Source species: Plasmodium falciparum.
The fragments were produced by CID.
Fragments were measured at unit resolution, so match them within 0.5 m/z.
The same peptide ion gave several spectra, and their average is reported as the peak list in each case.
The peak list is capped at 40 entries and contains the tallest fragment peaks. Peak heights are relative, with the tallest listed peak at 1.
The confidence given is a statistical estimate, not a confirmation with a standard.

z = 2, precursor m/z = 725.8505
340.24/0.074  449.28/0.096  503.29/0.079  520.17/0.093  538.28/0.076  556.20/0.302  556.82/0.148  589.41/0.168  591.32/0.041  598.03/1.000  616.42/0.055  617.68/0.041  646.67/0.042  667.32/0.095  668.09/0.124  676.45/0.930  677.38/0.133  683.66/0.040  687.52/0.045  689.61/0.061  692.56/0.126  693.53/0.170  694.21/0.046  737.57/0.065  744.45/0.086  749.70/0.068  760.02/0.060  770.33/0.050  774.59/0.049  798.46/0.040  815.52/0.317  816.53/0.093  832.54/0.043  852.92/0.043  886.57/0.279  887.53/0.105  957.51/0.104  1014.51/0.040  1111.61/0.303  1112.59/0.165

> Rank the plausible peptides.
AST(+79.97)PGAAAQIQEVK - probable, 95%

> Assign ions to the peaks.
y4 (503.29), y5 +I (616.42), y6 +Q (744.45), y7 +A (815.52), y8 +A (886.57), y9 +A (957.51), y10 +G (1014.51), y11 +P (1111.61), y11^2 (556.20), b3 +AST(+79.97) (340.24), y7-17 (798.46), y12-98^2 (598.03), b7-98 (538.28), b9-98 (737.57), prec-98^2 (676.45), y7 isotope (816.53), y8 isotope (887.53), y11 isotope (1112.59)

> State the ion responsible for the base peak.
m/z 598.03 is assigned as y12-98^2, that is, the last 12 residues (TPGAAAQIQEVK), charge 2+ after loss of phosphoric acid.

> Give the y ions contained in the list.
y4, y5, y6, y7, y8, y9, y10 and y11.

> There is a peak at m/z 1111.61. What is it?
The m/z 1111.61 peak is y11, meaning the last 11 residues (PGAAAQIQEVK), charge 1+.